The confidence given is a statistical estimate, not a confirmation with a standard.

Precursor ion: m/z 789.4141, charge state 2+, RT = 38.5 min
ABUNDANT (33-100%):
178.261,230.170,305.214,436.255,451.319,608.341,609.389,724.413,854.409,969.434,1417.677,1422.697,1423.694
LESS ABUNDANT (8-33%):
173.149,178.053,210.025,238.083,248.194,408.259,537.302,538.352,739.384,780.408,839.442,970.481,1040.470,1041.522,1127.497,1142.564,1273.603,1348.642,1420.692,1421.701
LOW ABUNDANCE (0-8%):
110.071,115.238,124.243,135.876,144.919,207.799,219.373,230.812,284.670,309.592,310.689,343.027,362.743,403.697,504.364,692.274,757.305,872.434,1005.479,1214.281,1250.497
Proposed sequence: (+304.21)-MTAMDN(+0.98)ASK(+304.21), 0.99
Molecular formula: C53[13C]14H114N12[15N]4O22S2 | Share of listed intensity explained: 50% | Bond coverage: 8 of 8 | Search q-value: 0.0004 | Protein's organism: Mus musculus | Precursor neutral mass: 1576.814 Da
Labelled peaks:
| m/z | ion |
|---|---|
| 969.434 | b6 |
| 436.255 | b1 |
| 609.389 | y3 |
| 305.214 | whole tag |
| 854.409 | b5 |
| 724.413 | y4 |
| 451.319 | y1 |
| 608.341 | b3 |
| 538.352 | y2 |
| 839.442 | y5 |
| 537.302 | b2 |
| 1040.470 | b7 |
| 1041.522 | y7 |
| 1142.564 | y8 |
| 970.481 | y6 |
| 408.259 | a1 |
| 739.384 | b4 |
| 780.408 | p-H2O²⁺ |
| 1127.497 | b8 |

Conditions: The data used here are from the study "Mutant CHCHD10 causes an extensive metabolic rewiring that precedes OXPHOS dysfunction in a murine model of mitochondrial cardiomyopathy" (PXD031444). Organism(s): Mus musculus. Digestion of the proteins employed trypsin. How were the spectra acquired? On Orbitrap Fusion Lumos, using HCD.